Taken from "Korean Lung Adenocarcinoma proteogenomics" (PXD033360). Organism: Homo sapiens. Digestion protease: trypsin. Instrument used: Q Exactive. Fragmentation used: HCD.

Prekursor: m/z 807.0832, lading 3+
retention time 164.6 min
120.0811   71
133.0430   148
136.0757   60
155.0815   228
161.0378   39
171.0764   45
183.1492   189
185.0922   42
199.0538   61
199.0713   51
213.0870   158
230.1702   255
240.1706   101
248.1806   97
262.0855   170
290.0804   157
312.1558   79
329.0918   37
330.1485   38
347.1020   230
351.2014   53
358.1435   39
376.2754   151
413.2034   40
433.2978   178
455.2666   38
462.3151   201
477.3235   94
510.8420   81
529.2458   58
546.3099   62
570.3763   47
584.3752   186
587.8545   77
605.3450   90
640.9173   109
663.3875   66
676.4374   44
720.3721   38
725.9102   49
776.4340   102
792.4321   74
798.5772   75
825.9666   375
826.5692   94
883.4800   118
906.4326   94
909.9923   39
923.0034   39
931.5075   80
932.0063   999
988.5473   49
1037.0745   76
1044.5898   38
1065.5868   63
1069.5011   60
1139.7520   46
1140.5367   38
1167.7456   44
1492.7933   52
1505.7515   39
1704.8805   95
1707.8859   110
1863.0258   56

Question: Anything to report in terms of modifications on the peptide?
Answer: Yes - carbamidomethylation on C1 and a TMT 6/10/11-plex tag on K19.

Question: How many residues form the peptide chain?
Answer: Residue count: 19.

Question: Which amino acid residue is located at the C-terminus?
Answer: K (lysine).

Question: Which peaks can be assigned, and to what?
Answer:
* 376.2754 = y1
* 477.3235 = y2
* 663.3875 = y4
* 792.4321 = y5
* 587.8545 = y8++
* 725.9102 = y10++
* 776.4340 = y11++
* 825.9666 = y12++
* 883.4800 = y13++
* 932.0063 = y14++
* 988.5473 = y15++
* 1037.0745 = y16++
* 1065.5868 = y17++
* 290.0804 = b2
* 347.1020 = b3
* 931.5075 = y6-NH3
* 1044.5898 = y7-NH3
* 923.0034 = y14-H2O++
* 329.0918 = b3-H2O
* 133.0430 = a1
* 262.0855 = a2
* 155.0815 = GP internal
* 185.0922 = PD-CO internal
* 213.0870 = PD internal
* 312.1558 = PDV internal
* 413.2034 = PDVT internal
* 120.0811 = F immonium
* 230.1702 = tag ion

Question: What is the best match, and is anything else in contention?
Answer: C(cam)EGPIPDVTFELLREGETK(tmt)
Estimated confidence: almost certain, 99%

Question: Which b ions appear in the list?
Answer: b2 and b3.

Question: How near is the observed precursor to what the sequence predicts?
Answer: The deviation from the calculated m/z of 807.0841 is -1.1 ppm.

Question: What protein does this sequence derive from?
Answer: Alpha-1B-glycoprotein (A1BG, P04217), residues 423 to 441.